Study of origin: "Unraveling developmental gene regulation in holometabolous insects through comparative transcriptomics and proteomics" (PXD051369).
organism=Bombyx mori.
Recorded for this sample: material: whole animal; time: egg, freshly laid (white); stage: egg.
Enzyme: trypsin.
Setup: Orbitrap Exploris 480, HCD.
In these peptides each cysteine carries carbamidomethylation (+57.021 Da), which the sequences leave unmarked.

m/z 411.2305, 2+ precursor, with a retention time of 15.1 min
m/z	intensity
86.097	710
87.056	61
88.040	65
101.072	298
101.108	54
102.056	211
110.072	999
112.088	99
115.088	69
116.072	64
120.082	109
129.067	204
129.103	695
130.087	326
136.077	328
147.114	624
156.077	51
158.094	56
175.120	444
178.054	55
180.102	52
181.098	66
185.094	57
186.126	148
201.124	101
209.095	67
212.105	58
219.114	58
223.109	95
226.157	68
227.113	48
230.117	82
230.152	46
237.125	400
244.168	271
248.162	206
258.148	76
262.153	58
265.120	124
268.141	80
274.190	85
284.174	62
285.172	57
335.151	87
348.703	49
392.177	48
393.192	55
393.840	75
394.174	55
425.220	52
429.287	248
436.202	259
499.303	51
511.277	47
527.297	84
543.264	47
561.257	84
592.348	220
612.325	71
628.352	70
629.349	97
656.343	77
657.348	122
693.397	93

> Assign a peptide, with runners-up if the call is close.
GATYGKPK
Chance of being right: 98%

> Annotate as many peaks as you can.
101.072  a2
101.108  immonium K
129.067  b2
129.103  y1-H2O
130.087  y1-NH3
136.077  immonium Y
147.114  y1
212.105  b3-H2O
226.157  y2-H2O
230.117  b3
244.168  y2
429.287  y4
592.348  y5
657.348  b7-H2O
693.397  y6